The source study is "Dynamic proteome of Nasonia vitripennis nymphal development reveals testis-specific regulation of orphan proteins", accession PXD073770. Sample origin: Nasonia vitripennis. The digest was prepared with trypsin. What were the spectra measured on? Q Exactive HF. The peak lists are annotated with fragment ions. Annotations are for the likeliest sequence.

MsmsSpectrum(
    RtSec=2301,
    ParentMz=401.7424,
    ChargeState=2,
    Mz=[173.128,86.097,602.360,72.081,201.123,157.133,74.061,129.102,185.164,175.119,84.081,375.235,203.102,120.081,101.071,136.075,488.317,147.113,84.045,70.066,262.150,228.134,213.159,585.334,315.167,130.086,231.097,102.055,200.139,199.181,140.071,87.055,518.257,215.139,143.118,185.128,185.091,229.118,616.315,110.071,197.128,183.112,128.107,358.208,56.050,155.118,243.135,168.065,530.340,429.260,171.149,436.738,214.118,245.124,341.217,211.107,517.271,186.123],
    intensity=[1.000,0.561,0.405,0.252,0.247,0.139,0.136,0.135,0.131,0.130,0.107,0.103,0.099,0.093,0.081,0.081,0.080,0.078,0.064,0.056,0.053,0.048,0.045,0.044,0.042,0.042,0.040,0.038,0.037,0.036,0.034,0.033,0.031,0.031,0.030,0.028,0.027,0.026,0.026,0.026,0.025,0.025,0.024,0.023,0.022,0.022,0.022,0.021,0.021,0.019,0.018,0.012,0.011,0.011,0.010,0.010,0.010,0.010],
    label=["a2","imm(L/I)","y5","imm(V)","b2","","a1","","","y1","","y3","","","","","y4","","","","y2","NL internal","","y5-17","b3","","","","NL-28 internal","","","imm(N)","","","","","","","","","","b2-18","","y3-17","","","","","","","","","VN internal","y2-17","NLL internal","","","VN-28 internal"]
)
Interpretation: TVNLLSR, probability 99%
Molecular formula: C34H63N11O11 | Calculated mass: 801.4709 Da | Explained intensity: 65% | Bond coverage: 5 of 6 | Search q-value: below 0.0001 | From protein: Farnesoic acid O-methyl transferase domain-containing protein (100123099, A0A7M7G815) | Location: 107-113 | Protein's organism: Nasonia vitripennis | Order taken from the database: T1-V2